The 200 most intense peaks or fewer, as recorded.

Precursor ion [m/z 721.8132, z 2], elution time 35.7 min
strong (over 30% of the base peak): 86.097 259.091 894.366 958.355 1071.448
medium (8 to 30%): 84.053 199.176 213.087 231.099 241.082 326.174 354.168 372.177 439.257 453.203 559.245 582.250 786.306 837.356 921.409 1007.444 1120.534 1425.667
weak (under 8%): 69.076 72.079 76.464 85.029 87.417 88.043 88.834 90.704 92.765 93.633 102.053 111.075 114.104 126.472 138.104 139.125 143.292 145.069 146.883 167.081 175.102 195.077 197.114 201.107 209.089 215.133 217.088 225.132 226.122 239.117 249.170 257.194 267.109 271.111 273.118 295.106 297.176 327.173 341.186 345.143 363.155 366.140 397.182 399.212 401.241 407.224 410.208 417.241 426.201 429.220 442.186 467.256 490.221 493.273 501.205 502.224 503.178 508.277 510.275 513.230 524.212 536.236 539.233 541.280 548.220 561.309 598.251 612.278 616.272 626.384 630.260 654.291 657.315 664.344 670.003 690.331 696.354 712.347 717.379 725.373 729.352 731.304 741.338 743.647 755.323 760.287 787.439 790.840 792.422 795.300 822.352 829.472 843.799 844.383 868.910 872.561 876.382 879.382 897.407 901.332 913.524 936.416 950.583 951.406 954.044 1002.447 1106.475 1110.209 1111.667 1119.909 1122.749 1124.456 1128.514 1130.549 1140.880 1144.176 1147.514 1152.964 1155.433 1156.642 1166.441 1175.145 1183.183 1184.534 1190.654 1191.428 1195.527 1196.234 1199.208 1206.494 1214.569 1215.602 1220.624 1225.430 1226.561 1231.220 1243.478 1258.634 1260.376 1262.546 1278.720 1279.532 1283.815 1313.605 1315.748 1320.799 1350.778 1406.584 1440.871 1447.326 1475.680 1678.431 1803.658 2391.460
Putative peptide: EELIGDGM[Oxidation]ERDY, 0.99
Mass error: +6.0 ppm
Backbone bonds with an ion: 7 of 11
Organism: Homo sapiens
Interpreted peaks:
y(3) 453.203
y(4) 582.250
y(6) 786.306
y(7) 901.332
y(8) 958.355
y(9) 1071.448
y(10) 1184.534
b(2) 259.091
b(3) 372.177
b(6) 657.315
y(9)-CH4SO 1007.444
b(2)-H2O 241.082
b(3)-H2O 354.168
b(4)-H2O 467.256
b(10)-H2O 1128.514
a(1) 102.053
a(2) 231.099
immonium L/I 86.097

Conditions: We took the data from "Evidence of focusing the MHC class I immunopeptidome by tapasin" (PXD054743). The sample comes from Homo sapiens. Sample details: strain: LCL 721.220; material: B-lymphoblast cell line; genotype: HLA-B*44:02 with tapasin; extract: MHC class I immunoaffinity purified peptides, acid eluted; fraction: 6. No protease was added before measurement. The data come from TripleTOF 5600.